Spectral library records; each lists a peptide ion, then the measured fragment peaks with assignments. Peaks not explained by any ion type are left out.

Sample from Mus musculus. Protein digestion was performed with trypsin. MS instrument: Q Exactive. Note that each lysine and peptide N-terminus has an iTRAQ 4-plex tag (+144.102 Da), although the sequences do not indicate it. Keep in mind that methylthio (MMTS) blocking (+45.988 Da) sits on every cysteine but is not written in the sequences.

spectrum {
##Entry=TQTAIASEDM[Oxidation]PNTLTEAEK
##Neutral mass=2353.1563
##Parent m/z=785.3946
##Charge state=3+
# mz,Int. [%],annotation
101.071,16,imm Q
102.055,16,imm E
145.109,60,intact tag
218.161,16,a1
246.156,21,b1
291.214,100,y1
295.140,26,int(PNT-18)
313.150,16,int(PNT)
374.215,18,b2
402.248,28,y2-18
420.257,27,y2
457.252,82,b3-18
475.263,33,b3
491.295,38,y3
528.290,36,b4-18
546.301,73,b4
659.388,24,b5
721.384,22,y5
}
Posterior probability: 0.98

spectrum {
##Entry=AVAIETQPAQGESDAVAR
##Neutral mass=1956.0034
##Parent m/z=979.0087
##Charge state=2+
# mz,Int. [%],annotation
145.109,9,intact tag
169.097,4,int(PA)
175.119,23,y1
188.151,7,a1
216.145,21,b1
246.156,4,y2
287.219,7,a2
297.155,5,int(QPA)
315.215,30,b2
358.257,9,a3
386.252,100,b3
416.261,37,y4
471.341,8,a4
499.336,27,b4
618.320,10,y6
628.379,21,b5
711.416,12,b6-18
729.427,5,b6
804.385,9,y8
932.443,4,y9
1003.482,6,y10
1100.532,61,y11
1211.568,5,y12-17
1329.640,17,y13
1440.666,4,y14-18
1458.678,16,y14
1571.765,5,y15
1642.792,5,y16
}
Posterior probability: 0.99

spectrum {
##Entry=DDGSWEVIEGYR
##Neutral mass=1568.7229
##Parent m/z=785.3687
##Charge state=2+
# mz,Int. [%],annotation
102.056,13,imm E
112.087,22,imm R-17
136.076,100,imm Y
145.109,14,intact tag
158.092,51,y1-17
175.119,89,y1
260.136,60,b1
300.155,11,int(IEG)
321.155,17,y2-17
375.163,50,b2
378.177,17,y3-17
395.204,46,y3
432.185,23,b3
491.222,29,a4
501.206,56,b4-18
519.217,33,b4
687.284,11,b5-18
736.398,14,y6
834.337,22,b6
}
Posterior probability: 0.99

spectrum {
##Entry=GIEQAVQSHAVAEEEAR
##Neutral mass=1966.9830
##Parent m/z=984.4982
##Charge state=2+
# mz,Int. [%],annotation
110.072,15,imm H
145.109,7,intact tag
174.136,12,a1
175.119,27,y1
202.130,40,b1
246.157,38,y2
287.219,30,a2
315.215,40,b2
375.199,14,y3
416.263,15,a3
444.258,71,b3
504.242,20,y4
544.323,14,a4
572.317,97,b4
615.359,11,a5
643.354,100,b5
704.322,30,y6
742.422,37,b6
803.390,26,y7
870.480,16,b7
874.427,37,y8
957.513,9,b8
1011.487,35,y9
1098.519,55,y10
1165.603,11,b10
1209.554,22,y11-17
1226.577,50,y11
1325.646,44,y12
1396.684,35,y13
1507.717,8,y14-17
1524.742,15,y14
1653.779,10,y15
1967.983,16,precursor
}
Posterior probability: 0.99